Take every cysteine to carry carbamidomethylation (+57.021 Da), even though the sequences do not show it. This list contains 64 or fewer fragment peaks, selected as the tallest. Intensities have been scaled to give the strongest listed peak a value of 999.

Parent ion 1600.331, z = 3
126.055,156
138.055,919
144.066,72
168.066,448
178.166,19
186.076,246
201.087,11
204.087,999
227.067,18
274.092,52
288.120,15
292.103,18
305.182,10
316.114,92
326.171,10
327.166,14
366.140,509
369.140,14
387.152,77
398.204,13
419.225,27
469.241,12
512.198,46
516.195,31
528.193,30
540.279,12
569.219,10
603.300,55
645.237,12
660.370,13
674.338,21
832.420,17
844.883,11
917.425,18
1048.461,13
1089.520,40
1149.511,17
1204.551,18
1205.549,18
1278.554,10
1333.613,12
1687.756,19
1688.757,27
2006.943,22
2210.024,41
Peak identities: y5 (603.300), y6 (674.338), y8 (917.425), y9 (1048.461), y10 (1149.511), y11 (1278.554), b12 (1333.613), oxonium HexNAc fragment (138.055), oxonium HexNAc fragment (144.066), oxonium HexNAc-2H2O (168.066), oxonium HexNAc-H2O (186.076), oxonium HexNAc (204.087), oxonium NeuAc-H2O (274.092), oxonium NeuAc (292.103), oxonium HexHexNAc (366.140), oxonium HexHexNAcFuc (512.198), oxonium Hex2HexNAc (528.193), Y0 (2006.943), Y1 (2210.024), int. EA (201.087)
Putative IDs:
- AVISMLN[+2789.9993]ETMNEAPEETK with an M+2 precursor (confidence 0.90)
PTMs: an N-glycan of composition HexNAc6Hex7Fuc1NeuAc1 on N7 | Elemental formula: C190H314N28O109S2 | Theoretical neutral mass: 4795.9330 Da | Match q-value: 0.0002 | Protein: Excitatory amino acid transporter 2 (Slc1a2, P43006) | Protein positions: 209-226 | Observed mass: 4797.971 Da (M+2 peak) | Order taken from the database: A1-N7, N11-E12, P14-K18

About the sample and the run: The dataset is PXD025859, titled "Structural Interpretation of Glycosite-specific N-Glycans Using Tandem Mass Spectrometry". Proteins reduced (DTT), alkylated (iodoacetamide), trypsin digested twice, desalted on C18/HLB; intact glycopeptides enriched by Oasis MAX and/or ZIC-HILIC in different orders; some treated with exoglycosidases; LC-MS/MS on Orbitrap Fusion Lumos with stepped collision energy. The sample: organism: Mus musculus; material: brain; treatment: untreated; extract: C18 desalting, MAX then HILIC glycopeptide enrichment. Digestion enzyme: trypsin. Mass spectrometer Orbitrap Fusion Lumos, fragmentation HCD.